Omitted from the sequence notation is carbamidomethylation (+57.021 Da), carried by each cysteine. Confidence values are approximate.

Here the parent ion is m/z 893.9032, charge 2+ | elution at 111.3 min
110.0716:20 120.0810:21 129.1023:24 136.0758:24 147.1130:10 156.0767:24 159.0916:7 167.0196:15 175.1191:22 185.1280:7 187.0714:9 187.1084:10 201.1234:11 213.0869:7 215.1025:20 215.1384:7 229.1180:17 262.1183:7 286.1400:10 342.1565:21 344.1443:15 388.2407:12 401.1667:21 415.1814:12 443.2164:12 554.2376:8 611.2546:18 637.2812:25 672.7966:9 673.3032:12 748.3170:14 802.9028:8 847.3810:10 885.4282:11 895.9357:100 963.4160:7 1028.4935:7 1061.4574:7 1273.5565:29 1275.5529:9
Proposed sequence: VDIDAPDVDVHGPDWH, 0.99
PTMs: none
Formula: C79H111N21O27
Error: -2.2 ppm
Explained intensity: 41%
Cleavages seen: 9 of 15
Order not fixed by the main ion series: V1-D2, I3-D4, P6-D9, P13-D14
Identified fragments:
110.0716 20 Imm-H
120.0810 21 unassigned
129.1023 24 unassigned
136.0758 24 unassigned
147.1130 10 unassigned
156.0767 24 y1
159.0916 7 Imm-W
167.0196 15 unassigned
175.1191 22 unassigned
185.1280 7 unassigned
187.0714 9 unassigned
187.1084 10 a2
201.1234 11 unassigned
213.0869 7 unassigned
215.1025 20 b2
215.1384 7 unassigned
229.1180 17 unassigned
262.1183 7 unassigned
286.1400 10 unassigned
342.1565 21 y2
344.1443 15 DID internal
388.2407 12 unassigned
401.1667 21 unassigned
415.1814 12 DIDA internal
443.2164 12 b4
554.2376 8 y4
611.2546 18 y5
637.2812 25 y11 2+
672.7966 9 y12 2+
673.3032 12 y12 2+ 13C
748.3170 14 y6
802.9028 8 unassigned
847.3810 10 y7
885.4282 11 unassigned
895.9357 100 unassigned
963.4160 7 unassigned
1028.4935 7 unassigned
1061.4574 7 unassigned
1273.5565 29 y11
1275.5529 9 unassigned

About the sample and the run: The sample analysed here came from Homo sapiens. Recorded for this sample: material: prostate tissue, formalin-fixed paraffin-embedded; method: Super-SILAC spike-in standard, SAX fractionation, Q Exactive; extract: whole cell protein extract, FASP digest. The data were collected using HCD fragmentation.